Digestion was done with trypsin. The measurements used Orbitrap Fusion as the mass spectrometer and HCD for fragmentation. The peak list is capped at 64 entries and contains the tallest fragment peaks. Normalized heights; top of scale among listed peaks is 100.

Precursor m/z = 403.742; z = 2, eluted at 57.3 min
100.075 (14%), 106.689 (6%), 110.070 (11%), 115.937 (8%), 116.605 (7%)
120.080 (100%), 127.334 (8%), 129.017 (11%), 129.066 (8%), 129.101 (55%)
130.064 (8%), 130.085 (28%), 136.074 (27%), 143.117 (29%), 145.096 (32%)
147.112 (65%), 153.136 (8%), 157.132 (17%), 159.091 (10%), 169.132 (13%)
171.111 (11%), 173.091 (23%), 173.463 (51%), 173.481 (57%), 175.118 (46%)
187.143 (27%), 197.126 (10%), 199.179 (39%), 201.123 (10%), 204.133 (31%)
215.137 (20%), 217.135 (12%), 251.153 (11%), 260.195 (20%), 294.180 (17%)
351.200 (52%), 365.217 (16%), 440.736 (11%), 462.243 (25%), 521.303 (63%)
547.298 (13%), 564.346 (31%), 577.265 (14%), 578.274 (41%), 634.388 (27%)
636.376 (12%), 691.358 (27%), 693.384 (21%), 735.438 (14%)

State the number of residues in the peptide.
Its length is 8 residues.

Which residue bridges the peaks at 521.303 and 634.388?
Gap: 113.085 | Match: leucine or isoleucine (L/I) | Residue mass: 113.084

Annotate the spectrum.
147.11 (y1 +K) | 204.13 (y2 +G) | 351.20 (y3 +F) | 521.30 (y5 +GI) | 634.39 (y6 +I) | 735.44 (y7 +T) | 173.09 (b2 +AT) | 129.10 (y1-H2O) | 130.09 (y1-NH3) | 145.10 (a2) | 120.08 (immonium F)

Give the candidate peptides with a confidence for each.
ATIGIFGK
Assignment confidence: 0.99